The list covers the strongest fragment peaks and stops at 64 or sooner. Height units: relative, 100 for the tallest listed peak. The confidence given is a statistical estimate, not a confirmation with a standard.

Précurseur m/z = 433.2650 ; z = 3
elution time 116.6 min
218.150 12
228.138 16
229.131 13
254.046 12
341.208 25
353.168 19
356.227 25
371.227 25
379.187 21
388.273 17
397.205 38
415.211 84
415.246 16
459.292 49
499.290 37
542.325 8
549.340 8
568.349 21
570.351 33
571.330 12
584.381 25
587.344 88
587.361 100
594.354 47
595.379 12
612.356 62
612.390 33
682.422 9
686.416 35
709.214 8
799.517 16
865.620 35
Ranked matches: {"ASIVQLVQAGLAK": "99%"}
Modified residues: none; Precursor mass error: -2.6 ppm; Explained intensity: 36%; Backbone bonds with an ion: 7 of 12; Protein match: Phospholipid-transporting ATPase (D915_003015, A0A4E0S190); Species: Fasciola hepatica
Ions assigned: 218.15 is y2; 371.23 is b4; 459.29 is y5; 499.29 is b5; 570.35 is y11^2; 587.34 is y6; 594.35 is b6-18; 686.42 is y7; 799.52 is y8

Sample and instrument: Species sampled: Fasciola hepatica. Extracellular vesicles from 5 h adult worm excretory-secretory culture, concentrated by gravity flow dialysis (1000 kDa) and 0.2 µm filtered; in-solution trypsin digestion, C18 stage tip, nanoLC-ESI-MS/MS on Orbitrap Fusion, Mascot/Scaffold search. Experimental condition: material: extracellular vesicles from excretory-secretory products; time: adult stage, 5 h culture; extract: gravity flow dialysis isolation. Proteins were cut into peptides with trypsin.